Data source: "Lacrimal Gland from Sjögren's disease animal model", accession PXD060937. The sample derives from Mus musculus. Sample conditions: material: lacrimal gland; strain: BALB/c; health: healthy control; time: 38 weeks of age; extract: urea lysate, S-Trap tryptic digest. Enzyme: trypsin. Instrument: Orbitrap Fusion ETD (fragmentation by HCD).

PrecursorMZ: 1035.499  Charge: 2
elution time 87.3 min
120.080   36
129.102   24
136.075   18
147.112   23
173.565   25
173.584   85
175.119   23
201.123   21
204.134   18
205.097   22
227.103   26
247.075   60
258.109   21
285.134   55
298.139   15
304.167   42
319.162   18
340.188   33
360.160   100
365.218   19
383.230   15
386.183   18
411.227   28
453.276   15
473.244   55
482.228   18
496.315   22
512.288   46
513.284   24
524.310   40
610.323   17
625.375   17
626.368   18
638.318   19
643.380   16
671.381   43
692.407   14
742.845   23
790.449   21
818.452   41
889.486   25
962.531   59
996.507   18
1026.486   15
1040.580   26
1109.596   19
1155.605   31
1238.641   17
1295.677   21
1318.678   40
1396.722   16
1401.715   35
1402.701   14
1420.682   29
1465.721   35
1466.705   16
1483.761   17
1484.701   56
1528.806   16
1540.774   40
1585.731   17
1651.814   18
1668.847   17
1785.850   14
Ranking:
- DMIILPEM(+15.99)VGSMVGVYN(+0.98)GK (0.50)
- DMIILPEMVGSM(+15.99)VGVYN(+0.98)GK (0.35)
- DMIILP(+15.99)EMVGSMVGVYN(+0.98)GK (0.10)
Same sequence; the site is what is uncertain.
Source protein: Small ribosomal subunit protein uS19 (Rps15, P62843) | Protein positions: 82-100
Assigned peaks (best match): 129.10 is y1-H2O; 136.08 is imm(Y); 147.11 is y1; 204.13 is y2; 247.08 is b2; 319.16 is y3; 340.19 is int(LPE); 360.16 is b3; 473.24 is b4; 482.23 is y4; 638.32 is y6; 742.85 is y14^2; 1026.49 is precursor-H2O^2; 1420.68 is y14-CH4SO; 1484.70 is y14